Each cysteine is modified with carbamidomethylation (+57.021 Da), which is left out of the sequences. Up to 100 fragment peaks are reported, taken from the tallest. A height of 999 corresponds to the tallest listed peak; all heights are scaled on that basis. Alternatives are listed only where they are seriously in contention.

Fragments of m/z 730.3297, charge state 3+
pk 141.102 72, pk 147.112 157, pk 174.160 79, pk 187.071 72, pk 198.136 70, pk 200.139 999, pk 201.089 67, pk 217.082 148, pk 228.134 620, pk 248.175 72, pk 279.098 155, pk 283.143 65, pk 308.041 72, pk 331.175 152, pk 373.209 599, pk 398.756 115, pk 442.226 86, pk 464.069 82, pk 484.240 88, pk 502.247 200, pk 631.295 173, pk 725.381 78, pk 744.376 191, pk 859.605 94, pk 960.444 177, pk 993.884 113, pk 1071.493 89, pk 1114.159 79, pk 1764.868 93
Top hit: NIVDVDEGGNSESELEEPEK (prob. 0.90)
PTMs: none; Molecular formula: C89H141N23O41; Monoisotopic mass: 2187.9655 Da; Mass error: +0.8 ppm; Explained intensity: 71%; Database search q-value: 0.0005; Protein: Importin subunit alpha-2 (ima-2, P91276); Precursor neutral mass: 2187.967 Da
Assigned peaks: 147.112 (y1) | 187.071 (internal-EG) | 200.139 (a2) | 217.082 (internal-SE) | 228.134 (b2) | 373.209 (y3) | 442.226 (b4) | 484.240 (y4-H2O) | 502.247 (y4) | 631.295 (y5) | 744.376 (y6) | 960.444 (y8) | 1071.493 (y9-H2O)

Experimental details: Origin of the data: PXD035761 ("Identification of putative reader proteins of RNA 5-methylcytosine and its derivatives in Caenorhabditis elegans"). Source organism: Caenorhabditis elegans. Recorded for this sample: material: whole worm lysate, RNA bait pulldown; time: gravid adult; medium: NGM plates with E. coli HB101. Protein cleavage by trypsin. Spectrometer: Q Exactive. The software merged each recognised isotope cluster into one peak at charge 1.